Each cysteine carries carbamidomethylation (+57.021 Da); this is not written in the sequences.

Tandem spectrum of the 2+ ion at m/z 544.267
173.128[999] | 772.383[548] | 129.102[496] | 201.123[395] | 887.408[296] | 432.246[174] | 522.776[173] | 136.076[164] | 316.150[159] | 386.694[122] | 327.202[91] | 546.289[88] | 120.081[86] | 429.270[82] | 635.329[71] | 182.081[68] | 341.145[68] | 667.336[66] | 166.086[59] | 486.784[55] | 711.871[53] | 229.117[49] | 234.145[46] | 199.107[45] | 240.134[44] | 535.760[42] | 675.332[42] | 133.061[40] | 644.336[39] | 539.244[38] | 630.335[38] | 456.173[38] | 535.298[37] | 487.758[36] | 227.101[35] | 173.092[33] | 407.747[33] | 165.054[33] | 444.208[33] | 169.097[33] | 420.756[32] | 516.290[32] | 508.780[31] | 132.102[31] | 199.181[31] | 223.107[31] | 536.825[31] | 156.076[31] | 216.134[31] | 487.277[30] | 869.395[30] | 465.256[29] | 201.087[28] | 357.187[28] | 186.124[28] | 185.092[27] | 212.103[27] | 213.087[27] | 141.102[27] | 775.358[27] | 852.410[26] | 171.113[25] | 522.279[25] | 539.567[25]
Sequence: SLDPENPTKS
How sure: secure
Runners-up: none close
Modified residues: none; Elemental formula: C45H74N12O19; Calculated monoisotopic mass: 1086.5193 Da; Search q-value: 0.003; Protein: Large ribosomal subunit protein uL22 (RPL17, P18621); Position in protein: 5-14; Taxon: Homo sapiens; Specificity: one end was not made by the enzyme
Assigned peaks: 234.145 y_2, 432.246 y_4, 546.289 y_5, 675.332 y_6, 772.383 y_7, 386.694 y_7(2+), 887.408 y_8, 444.208 y_8(2+), 201.123 b_2, 316.150 b_3, 216.134 y_2-H2O, 869.395 y_8-H2O, 173.128 a_2, 171.113 int. PT-CO, 185.092 int. DP-CO, 199.107 int. PT, 212.103 int. NP, 213.087 int. DP, 227.101 int. PE, 229.117 int. LD, 327.202 int. PTK, 341.145 int. PEN, 456.173 int. DPEN, 539.244 int. PENPT, 667.336 int. PENPTK

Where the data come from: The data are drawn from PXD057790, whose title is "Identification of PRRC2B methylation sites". The sample derives from Homo sapiens. Recorded for this sample: strain: HEK 293T; extract: chymotrypsin digest. The digest was prepared with chymotrypsin. Mass spectrometer Q Exactive, fragmentation HCD.